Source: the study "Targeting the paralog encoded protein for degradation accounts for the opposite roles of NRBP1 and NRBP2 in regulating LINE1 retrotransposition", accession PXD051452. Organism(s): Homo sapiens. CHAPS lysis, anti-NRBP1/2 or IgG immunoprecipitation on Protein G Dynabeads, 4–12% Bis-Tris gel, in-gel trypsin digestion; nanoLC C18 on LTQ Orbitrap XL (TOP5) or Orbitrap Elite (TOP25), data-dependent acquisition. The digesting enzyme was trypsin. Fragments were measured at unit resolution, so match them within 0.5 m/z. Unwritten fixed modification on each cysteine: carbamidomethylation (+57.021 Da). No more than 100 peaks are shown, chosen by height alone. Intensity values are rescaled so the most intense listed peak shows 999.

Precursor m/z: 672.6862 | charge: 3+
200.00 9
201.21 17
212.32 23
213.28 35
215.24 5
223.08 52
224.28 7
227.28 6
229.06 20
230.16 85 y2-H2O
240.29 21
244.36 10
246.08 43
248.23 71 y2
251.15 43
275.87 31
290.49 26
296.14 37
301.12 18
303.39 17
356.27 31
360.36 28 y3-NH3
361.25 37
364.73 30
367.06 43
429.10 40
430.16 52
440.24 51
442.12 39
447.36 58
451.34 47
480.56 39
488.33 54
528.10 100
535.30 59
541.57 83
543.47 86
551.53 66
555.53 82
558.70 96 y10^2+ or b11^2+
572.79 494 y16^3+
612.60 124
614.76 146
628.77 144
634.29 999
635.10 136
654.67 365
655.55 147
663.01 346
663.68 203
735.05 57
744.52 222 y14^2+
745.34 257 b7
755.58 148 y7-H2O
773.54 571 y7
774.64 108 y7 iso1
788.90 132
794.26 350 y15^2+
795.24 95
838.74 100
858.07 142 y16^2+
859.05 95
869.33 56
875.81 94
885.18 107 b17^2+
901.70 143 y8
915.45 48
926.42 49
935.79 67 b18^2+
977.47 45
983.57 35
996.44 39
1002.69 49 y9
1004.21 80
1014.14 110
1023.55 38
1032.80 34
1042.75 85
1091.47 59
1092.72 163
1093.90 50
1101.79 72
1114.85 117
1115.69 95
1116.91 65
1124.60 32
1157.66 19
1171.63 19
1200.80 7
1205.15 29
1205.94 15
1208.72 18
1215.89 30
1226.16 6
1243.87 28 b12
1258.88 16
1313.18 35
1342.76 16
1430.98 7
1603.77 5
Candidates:
- DGQ(+0.98)KVESGVLTKPVEAETK, probability 70%
Neutral mass: 2015.037 Da